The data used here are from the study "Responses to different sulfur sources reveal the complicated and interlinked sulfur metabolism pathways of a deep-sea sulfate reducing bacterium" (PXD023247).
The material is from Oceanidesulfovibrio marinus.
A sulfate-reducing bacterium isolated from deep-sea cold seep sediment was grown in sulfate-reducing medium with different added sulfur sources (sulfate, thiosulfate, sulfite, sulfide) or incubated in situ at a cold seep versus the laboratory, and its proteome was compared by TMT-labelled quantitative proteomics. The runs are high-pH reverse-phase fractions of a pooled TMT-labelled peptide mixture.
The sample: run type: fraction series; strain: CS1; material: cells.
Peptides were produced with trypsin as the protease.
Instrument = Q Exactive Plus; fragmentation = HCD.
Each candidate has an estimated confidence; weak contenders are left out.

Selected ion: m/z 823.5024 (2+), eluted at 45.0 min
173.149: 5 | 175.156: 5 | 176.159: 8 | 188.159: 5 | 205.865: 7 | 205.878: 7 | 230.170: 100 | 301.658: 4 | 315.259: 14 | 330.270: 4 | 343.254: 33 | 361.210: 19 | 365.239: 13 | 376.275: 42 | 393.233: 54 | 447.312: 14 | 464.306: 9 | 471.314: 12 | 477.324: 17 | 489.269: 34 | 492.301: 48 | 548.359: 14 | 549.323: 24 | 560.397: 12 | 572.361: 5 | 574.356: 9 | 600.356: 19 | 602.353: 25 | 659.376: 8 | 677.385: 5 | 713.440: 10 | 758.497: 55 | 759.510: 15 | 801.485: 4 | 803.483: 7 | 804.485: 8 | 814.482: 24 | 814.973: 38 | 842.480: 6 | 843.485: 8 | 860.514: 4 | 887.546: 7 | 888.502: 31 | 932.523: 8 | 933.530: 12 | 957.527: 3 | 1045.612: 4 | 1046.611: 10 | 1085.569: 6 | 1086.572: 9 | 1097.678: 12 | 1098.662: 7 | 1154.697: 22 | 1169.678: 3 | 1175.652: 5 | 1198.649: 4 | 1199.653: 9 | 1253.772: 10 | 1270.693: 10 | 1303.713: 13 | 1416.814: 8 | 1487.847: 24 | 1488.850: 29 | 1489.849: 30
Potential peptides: {"(tmt)-YVGPLEPLATK(tmt)": 0.99}
Molecular formula: C72[13C]8H130N14[15N]2O20 | Precursor error: +2.8 ppm | Bond coverage: 8 of 10
Fragment ions: 230.170 -> whole tag, 365.239 -> a1, 376.275 -> y1, 393.233 -> b1, 464.306 -> a2, 477.324 -> y2, 492.301 -> b2, 548.359 -> y3, 549.323 -> b3, 758.497 -> y5, 887.546 -> y6, 888.502 -> b6, 1097.678 -> y8, 1154.697 -> y9, 1169.678 -> b9, 1253.772 -> y10